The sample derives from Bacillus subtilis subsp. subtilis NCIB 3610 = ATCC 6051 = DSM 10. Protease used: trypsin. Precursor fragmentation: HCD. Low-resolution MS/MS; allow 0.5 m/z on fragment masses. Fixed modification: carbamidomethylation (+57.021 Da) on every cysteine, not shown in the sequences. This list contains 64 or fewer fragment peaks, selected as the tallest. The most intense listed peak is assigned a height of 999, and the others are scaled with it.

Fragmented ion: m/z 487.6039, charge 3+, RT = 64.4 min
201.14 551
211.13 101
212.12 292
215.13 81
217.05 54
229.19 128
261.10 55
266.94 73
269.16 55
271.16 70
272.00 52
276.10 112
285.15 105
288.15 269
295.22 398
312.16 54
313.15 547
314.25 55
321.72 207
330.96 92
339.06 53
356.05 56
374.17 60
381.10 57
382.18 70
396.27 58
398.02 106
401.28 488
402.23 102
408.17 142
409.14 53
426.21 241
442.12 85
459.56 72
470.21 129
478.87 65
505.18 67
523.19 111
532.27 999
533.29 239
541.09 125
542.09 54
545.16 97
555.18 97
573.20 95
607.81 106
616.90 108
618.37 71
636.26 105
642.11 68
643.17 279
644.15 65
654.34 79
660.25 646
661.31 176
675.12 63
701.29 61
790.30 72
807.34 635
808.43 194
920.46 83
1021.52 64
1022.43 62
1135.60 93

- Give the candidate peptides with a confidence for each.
  EVPNTLFQMLLR, probability 0.99

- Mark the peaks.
  y4 (532.27), y5 (660.25), y6 (807.34), a2 (201.14), y3 (401.28), y2 (288.15), y4 13C (533.29), y6 13C (808.43), y5 13C (661.31), b2 (229.19), b5 (541.09), b5-H2O (523.19), y10^2 (616.90), y10-H2O^2 (607.81), b6-H2O (636.26), y3 13C (402.23), b2-H2O (211.13), y9 (1135.60), y5^2 (330.96), y7 (920.46), b6 (654.34), y8 (1021.52), b5 13C (542.09)

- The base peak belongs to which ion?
  The ion y4 accounts for m/z 532.27: the last 4 residues (MLLR), charge 1+.

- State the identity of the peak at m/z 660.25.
  m/z 660.25 is identified as y5, representing the last 5 residues (QMLLR), charge 1+.